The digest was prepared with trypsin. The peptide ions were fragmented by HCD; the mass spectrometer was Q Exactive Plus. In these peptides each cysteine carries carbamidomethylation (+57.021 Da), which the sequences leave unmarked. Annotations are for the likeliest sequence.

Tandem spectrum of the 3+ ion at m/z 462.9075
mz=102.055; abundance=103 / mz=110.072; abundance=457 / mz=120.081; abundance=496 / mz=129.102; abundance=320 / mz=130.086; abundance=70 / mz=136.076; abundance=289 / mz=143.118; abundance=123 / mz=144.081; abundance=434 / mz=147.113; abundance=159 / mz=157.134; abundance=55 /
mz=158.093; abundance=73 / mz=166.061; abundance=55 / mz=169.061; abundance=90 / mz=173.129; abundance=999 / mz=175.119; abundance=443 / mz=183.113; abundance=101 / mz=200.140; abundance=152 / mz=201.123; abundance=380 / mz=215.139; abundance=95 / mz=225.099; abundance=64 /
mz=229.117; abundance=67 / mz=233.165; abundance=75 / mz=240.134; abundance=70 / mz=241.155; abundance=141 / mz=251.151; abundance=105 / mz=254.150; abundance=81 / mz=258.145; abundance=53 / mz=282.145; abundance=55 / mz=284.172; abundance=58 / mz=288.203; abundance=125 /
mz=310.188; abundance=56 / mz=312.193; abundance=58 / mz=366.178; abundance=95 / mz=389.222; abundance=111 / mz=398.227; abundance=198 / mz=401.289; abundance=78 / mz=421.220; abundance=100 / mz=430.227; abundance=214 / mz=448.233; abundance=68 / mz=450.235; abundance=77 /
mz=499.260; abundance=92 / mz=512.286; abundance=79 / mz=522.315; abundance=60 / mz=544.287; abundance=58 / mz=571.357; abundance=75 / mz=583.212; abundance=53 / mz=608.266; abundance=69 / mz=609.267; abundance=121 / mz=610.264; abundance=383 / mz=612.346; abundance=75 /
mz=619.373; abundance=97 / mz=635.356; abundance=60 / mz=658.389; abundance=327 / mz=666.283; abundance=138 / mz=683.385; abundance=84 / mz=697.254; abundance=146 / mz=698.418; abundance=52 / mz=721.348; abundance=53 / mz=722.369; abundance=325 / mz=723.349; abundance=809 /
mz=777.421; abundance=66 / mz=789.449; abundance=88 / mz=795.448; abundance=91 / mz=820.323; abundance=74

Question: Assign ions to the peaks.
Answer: 175.119: y1+, 288.203: y2+, 401.289: y3+, 635.356: y5+, 430.227: y7++, 544.287: y9++, 158.093: y1-NH3+, 571.357: y5-CH4SO+, 658.389: y6-CH4SO+, 795.448: y7-CH4SO+, 398.227: y7-CH4SO++, 421.220: y7-H2O++, 512.286: y9-CH4SO++, 169.061: b2-H2O+, 282.145: b3-H2O+, 102.055: a1+, 110.072: imm. H

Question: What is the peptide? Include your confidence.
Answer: EGLDIHSSM(+15.99)ILR
Estimated confidence: 99%

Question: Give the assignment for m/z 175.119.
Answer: m/z 175.119 is due to y1+, that is, the last residue (R), charge 1+.

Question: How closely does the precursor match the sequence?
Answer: Theoretical m/z 462.9064; mass error +2.4 ppm.

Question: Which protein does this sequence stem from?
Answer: Zinc finger ZZ-type and EF-hand domain-containing protein 1 (ZZEF1, O43149), residues 177 to 188.